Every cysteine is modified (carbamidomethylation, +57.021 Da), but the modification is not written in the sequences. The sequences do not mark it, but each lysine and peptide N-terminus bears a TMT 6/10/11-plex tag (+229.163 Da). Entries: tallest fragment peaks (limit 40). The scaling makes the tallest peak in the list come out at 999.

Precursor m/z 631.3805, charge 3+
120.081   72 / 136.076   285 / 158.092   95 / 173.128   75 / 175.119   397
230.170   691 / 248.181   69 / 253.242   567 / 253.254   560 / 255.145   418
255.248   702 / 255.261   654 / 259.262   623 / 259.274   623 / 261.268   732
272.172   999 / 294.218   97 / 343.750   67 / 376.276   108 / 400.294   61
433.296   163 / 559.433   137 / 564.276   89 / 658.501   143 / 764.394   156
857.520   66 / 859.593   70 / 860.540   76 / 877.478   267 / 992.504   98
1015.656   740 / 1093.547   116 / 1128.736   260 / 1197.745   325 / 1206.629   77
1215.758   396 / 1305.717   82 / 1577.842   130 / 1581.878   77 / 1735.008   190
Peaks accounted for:
175.119: y1 +R
272.172: y2 +P
564.276: y4 +YE
764.394: y6 +SI
877.478: y7 +L
992.504: y8 +D
1093.547: y9 +T
1206.629: y10 +L
1305.717: y11 +V
294.218: b1^2 +K
343.750: b2^2 +V
400.294: b3^2 +L
1015.656: b5 +TD
1128.736: b6 +L
1215.758: b7 +S
158.092: y1-NH3
255.145: y2-NH3
559.433: a1
658.501: a2
136.076: Imm-Y
230.170: tag ion
Best match: KVLTDLSIYEPR - almost certain, 99%
Formula: C81[13C]8H148N18[15N]2O24
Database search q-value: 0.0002
Taxon: Mytilus galloprovincialis
Observed mass: 1891.120 Da
Order not shown by the fragments: Y9-E10

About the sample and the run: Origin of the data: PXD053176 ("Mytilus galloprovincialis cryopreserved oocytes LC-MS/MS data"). Taxonomy: Mytilus galloprovincialis. Sample conditions: material: oocytes; multiplexed conditions: seawater control, DMSO 1.5 M, ethylene glycol 1.5 M, each cryoprotectant with flash freezing or monitored slow freezing; fraction: 6. Proteins were digested with trypsin. Acquisition instrument: LTQ Orbitrap Elite.